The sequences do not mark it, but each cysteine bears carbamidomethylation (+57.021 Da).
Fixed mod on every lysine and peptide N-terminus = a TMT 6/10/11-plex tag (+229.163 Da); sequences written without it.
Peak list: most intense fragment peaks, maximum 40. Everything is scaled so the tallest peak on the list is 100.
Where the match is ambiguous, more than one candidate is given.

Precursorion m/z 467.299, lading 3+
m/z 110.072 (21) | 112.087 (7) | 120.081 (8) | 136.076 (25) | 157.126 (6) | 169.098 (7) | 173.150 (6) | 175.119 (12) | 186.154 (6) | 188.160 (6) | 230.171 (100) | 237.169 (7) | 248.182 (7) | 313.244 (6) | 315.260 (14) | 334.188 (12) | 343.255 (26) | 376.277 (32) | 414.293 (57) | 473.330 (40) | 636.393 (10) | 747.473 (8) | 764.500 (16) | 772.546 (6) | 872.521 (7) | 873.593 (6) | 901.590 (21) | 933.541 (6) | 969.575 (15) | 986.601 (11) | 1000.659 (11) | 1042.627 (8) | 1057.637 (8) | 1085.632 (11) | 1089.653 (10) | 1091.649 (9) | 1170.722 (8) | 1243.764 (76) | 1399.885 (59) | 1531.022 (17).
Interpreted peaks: immonium R-17 (112.087), immonium Y (136.076), whole tag (230.171), y2(2+) (237.169), a1 (315.260), b1 (343.255), y1 (376.277), b2 (414.293), y2 (473.330), y3 (636.393), b5-17 (747.473), b5 (764.500), y5-17 (872.521), y6-17 (969.575), y6 (986.601), y7 (1057.637), prec (1399.885)
Top hit: LAPPRYPK
Estimated probability: 0.99
Modified residues: only the fixed ones
Elemental formula: C61[13C]8H112N14[15N]2O14
Share of listed intensity explained: 61%
Backbone bonds with an ion: 5 of 7
Protein: Chloride intracellular channel protein 6 (CLIC6, Q96NY7)
Residues: 551-558
Species: Homo sapiens
Neutral mass: 1398.875 Da

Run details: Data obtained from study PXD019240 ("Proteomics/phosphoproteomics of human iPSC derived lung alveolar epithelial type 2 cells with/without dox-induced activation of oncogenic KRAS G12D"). The sample was obtained from Homo sapiens. The sample: strain: iPSC line with NKX2-1 GFP and SFTPC tdTomato reporters; material: iPSC-derived alveolar epithelial type 2 cells; genotype: doxycycline-inducible KRAS G12D in AAVS1; extract: whole proteome; tmt mix: doxycycline vs vehicle. Peptides were generated by digestion with trypsin. Run on Q Exactive HF-X. Where isotope peaks gave a fragment's charge, it was converted to its singly charged m/z.